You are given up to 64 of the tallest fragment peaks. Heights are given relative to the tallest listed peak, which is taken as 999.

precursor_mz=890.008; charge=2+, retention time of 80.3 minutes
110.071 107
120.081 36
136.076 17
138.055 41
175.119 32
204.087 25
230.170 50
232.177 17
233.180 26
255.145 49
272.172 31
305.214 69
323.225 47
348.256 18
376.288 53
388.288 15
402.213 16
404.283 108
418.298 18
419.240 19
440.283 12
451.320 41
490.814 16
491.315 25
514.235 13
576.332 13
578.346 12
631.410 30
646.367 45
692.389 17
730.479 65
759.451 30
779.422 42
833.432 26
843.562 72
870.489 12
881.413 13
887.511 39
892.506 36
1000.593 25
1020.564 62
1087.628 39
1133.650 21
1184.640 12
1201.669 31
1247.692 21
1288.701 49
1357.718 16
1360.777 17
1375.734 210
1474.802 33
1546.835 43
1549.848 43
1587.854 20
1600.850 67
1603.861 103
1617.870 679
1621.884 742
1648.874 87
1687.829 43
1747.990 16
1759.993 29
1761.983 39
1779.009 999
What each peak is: imm. F at 120.081; y1+ at 175.119; y2-NH3+ at 255.145; y2+ at 272.172; whole tag at 305.214; a1+ at 376.288; y3-NH3+ at 402.213; b1+ at 404.283; y3+ at 419.240; b2+ at 491.315; b3+ at 578.346; y6+ at 646.367; b4+ at 692.389; y7+ at 759.451; b5+ at 779.422; y8-NH3+ at 870.489; y8+ at 887.511; b6+ at 892.506; y9+ at 1000.593; b7+ at 1020.564; y10+ at 1087.628; b8+ at 1133.650; y11-NH3+ at 1184.640; y11+ at 1201.669; b10+ at 1247.692; y12+ at 1288.701; y13-H2O+ at 1357.718; b11+ at 1360.777; y13+ at 1375.734; prec+ at 1779.009
Leading candidate: [TMTpro]-VSSNSIQIGGLFPR - confident, 99%
PTMs: a TMTpro tag on the N-terminus
Elemental formula: C73[13C]7H132N20[15N]2O23
Theoretical neutral mass: 1778.0011 Da
Matched intensity: 45%
Bond coverage: 12 of 13
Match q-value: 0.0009
Protein match: Glutamate receptor 2 (Gria2, P19491)
Location: 22-35
Observed mass: 1778.001 Da
Order taken from the database: none

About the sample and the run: Origin (species): Rattus norvegicus. Experimental condition: material: hippocampus; time: aged (70 weeks old at start); tmt mix: ethanol gavage and water gavage rats; fraction: 14. The digest was prepared with trypsin. What were the spectra measured on? Q Exactive HF.